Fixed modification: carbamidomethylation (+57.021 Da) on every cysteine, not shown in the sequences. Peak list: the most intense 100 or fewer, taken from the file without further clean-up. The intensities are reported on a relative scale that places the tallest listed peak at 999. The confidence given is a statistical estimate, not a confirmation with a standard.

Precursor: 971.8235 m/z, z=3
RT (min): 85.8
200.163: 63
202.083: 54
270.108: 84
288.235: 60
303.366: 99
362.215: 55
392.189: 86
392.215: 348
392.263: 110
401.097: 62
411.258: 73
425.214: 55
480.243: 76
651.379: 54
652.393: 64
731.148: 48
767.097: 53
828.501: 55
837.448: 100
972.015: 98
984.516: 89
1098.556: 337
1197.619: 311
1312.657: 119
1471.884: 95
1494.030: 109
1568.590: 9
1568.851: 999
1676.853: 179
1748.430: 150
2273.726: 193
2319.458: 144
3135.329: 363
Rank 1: NSEPTIVLNPGDPGPLDVNFGELLYSR
Posterior probability: 90%
Modified residues: none
Formula: C130H201N33O43
Explained intensity: 32%
Bond coverage: 9 of 26
Measured neutral mass: 2912.449 Da
Residues the ladder does not order: N1-S2, E3-D12, P13-L16, G21-E22, Y25-R27
What each peak is: y3 +YSR = 425.21 | y5 +LL = 651.38 | y7 +GE = 837.45 | y8 +F = 984.52 | y9 +N = 1098.56 | y10 +V = 1197.62 | y11 +D = 1312.66 | y15 = 1676.85 | b2 +NS = 202.08 | int(PGD) = 270.11 | int(PTIV) = 411.26 | int(PGPLD) = 480.24

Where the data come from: Organism: Schistosoma mansoni. Reanalysis of shotgun proteomics data from dissected esophageal fragments of adult Schistosoma mansoni worms, aimed at characterising esophageal gland proteins (such as MEG proteins) as potential vaccine antigens. The original design compared esophageal fragments with the posterior male body as a reference proteome. Recorded for this sample: material: esophageal fragment of adult worm; time: adult, 45 days after mouse infection. The digest was prepared with trypsin. Acquired on Q Exactive HF.